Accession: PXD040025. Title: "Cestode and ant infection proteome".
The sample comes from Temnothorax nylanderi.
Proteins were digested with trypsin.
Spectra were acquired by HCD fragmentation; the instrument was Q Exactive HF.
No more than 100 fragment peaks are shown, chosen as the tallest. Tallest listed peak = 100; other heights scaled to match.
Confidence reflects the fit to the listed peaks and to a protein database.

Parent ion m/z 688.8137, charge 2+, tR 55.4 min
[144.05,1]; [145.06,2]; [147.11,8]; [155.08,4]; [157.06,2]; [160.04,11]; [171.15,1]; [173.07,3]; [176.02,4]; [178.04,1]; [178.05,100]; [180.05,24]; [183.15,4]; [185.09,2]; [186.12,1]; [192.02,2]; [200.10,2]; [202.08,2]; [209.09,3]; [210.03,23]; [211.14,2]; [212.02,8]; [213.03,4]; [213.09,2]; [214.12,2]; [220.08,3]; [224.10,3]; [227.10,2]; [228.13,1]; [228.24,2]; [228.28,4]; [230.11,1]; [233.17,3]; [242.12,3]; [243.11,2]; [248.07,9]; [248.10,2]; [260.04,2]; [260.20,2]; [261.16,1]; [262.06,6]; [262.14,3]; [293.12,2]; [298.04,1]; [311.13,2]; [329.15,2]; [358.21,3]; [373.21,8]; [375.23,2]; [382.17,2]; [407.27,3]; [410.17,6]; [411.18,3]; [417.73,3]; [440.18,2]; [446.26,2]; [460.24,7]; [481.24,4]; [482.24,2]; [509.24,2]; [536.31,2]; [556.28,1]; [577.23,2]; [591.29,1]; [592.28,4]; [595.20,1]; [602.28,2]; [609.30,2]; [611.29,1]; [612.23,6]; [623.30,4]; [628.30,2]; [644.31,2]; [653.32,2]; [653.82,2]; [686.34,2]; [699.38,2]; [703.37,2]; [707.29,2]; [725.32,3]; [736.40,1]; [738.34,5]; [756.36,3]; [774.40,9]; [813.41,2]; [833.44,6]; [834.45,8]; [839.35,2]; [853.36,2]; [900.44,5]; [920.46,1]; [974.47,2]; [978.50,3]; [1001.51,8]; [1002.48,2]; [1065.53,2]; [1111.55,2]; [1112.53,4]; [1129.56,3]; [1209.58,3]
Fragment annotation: y1 147.11, y2 260.20, y3 407.27, y4 536.31, y5 699.38, y6 813.41, y7 900.44, y8 1001.51, y9 1129.56, b2 248.07, y9-H2O 1111.55, y9-NH3 1112.53, y9-H2O++ 556.28, a2 220.08
Ranking:
1) SC[+57.0215]QTSNYEFIK - good, 90%
Theoretical neutral mass: 1375.6078 Da | Mass error: +3.7 ppm | Explained intensity: 12% | Cleavages seen: 9 of 10 | Protein match: Probable enoyl-CoA hydratase, mitochondrial (LOC112454984, A0A6J1PT35) | Location: 33-43 | Neutral mass: 1375.613 Da | Order taken from the database: S1-C2